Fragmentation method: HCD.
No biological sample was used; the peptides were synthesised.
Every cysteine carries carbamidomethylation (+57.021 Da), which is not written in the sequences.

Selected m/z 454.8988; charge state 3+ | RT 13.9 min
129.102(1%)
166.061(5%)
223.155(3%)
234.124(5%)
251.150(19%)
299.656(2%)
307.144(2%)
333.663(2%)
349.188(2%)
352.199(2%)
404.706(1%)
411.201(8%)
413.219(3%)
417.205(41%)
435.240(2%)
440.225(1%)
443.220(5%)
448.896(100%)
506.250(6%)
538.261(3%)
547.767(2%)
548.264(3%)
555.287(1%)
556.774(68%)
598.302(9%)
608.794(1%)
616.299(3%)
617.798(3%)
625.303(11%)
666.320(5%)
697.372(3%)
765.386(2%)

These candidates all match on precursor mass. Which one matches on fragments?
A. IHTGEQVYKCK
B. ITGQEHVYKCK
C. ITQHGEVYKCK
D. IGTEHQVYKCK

Option A, IHTGEQVYKCK. The b and y ions that match come to 17 for A, 11 for B, 11 for C and 13 for D.

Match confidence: 99%
Ions assigned: 129.102: y(1)-H2O; 223.155: a(2); 251.150: b(2); 299.656: y(4)++; 307.144: y(2); 333.663: b(6)++; 349.188: y(5)++; 352.199: b(3); 404.706: y(6)-NH3++; 413.219: y(6)++; 417.205: y(10)+++; 435.240: y(3); 448.896: p-H2O+++; 506.250: y(8)++; 538.261: b(5); 547.767: y(9)-H2O++; 548.264: y(9)-NH3++; 556.774: y(9)++; 598.302: y(4); 608.794: b(10)++; 616.299: y(10)-H2O++; 625.303: y(10)++; 666.320: b(6); 697.372: y(5); 765.386: b(7)